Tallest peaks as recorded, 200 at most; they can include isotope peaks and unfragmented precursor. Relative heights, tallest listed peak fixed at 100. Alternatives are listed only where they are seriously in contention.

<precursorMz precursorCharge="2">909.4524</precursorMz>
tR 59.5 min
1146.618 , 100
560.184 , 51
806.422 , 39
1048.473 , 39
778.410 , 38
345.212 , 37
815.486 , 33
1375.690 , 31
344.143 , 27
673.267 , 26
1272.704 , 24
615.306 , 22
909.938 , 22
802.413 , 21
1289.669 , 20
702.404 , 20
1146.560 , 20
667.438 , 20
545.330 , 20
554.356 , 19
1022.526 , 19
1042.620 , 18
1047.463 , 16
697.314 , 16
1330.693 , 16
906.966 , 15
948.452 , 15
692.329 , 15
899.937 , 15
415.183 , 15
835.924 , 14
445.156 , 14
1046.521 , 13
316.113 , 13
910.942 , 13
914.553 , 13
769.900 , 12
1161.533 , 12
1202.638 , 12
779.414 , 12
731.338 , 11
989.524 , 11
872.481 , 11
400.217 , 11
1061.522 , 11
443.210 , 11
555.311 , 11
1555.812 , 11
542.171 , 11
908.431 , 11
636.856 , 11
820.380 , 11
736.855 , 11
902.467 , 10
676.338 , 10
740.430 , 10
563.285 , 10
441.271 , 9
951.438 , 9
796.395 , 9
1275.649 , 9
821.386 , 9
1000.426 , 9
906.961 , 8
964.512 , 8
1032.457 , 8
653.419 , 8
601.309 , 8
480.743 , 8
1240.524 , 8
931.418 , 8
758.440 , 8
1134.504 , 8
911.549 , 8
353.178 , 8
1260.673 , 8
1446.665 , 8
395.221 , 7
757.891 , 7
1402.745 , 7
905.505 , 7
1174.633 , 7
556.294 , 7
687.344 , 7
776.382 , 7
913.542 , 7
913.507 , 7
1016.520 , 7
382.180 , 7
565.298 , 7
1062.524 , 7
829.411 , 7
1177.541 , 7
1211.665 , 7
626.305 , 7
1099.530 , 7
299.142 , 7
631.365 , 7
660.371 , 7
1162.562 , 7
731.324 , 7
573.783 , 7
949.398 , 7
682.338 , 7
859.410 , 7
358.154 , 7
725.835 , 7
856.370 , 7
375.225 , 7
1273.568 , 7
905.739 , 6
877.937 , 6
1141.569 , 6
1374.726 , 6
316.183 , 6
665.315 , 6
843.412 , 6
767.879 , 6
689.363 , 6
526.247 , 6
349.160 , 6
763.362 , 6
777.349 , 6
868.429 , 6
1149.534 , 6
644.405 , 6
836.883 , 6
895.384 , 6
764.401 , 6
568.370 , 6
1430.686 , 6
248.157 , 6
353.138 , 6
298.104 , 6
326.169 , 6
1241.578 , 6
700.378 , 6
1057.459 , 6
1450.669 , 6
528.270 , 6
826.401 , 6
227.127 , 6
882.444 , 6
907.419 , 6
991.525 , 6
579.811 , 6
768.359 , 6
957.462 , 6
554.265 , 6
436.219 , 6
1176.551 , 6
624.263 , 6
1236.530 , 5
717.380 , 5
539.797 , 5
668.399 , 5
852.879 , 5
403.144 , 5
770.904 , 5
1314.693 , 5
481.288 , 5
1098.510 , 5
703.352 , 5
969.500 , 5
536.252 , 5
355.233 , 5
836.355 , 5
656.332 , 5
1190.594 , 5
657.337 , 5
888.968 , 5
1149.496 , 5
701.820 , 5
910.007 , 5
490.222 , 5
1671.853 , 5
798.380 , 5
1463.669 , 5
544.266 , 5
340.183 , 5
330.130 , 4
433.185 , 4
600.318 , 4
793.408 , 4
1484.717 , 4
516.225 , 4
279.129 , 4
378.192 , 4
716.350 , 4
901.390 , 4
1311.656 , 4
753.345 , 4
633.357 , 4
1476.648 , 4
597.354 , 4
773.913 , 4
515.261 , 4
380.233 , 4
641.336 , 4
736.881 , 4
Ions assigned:
344.14 → b3
375.23 → y3
443.21 → b4
526.25 → b5-H2O
544.27 → b5
545.33 → y5
644.41 → y6
740.43 → y7-H2O
758.44 → y7
843.41 → y15-NH3^2
872.48 → y8
1161.53 → y10
1273.57 → b11
1375.69 → y12
Potential peptides:
- DDLVTLC[Carbamidomethyl]ENNVGLLDK 90%
Modified residues: carbamidomethylation on C7; Theoretical neutral mass: 1816.8877 Da; Bond coverage: 9 of 15; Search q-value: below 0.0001; Neutral mass: 1816.890 Da; Order not fixed by the main ion series: D1-L3, C7-E8, G12-L13, L14-K16

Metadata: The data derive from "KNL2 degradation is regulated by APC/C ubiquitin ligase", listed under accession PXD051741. Sample species: Arabidopsis thaliana. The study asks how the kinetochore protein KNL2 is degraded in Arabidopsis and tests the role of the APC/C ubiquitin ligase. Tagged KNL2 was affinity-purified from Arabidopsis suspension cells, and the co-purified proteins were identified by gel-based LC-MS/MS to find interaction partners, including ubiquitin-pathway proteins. Sample conditions: extract: IgG bead affinity purification, in-gel tryptic digest. Digest: trypsin. Acquisition was done on maXis.